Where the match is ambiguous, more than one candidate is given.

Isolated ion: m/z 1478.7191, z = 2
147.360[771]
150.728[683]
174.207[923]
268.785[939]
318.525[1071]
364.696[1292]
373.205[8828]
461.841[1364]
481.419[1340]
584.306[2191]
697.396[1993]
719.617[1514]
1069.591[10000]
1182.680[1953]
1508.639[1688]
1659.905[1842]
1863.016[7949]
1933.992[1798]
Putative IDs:
1. YEWSQEEAAGFTDFLLPMLELIPEK (toss-up)
Ions assigned: 373.205: y3; 1069.591: y9; 1182.680: y10; 1863.016: y16; 697.396: internal PMLELI

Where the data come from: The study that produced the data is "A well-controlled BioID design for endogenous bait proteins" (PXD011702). The analysed material came from Homo sapiens. The sample: strain: HCT116; material: cells; treatment: doxorubicin and biotin; dose: doxorubicin 1 µM; biotin 50 µM; time: 24 h; medium: McCoy's 5A with dialyzed FBS; extract: streptavidin enrichment of biotinylated proteins. Proteolysis was carried out with trypsin. Run on Q Exactive. Fragments with a clear isotope pattern were recalculated as singly charged ions.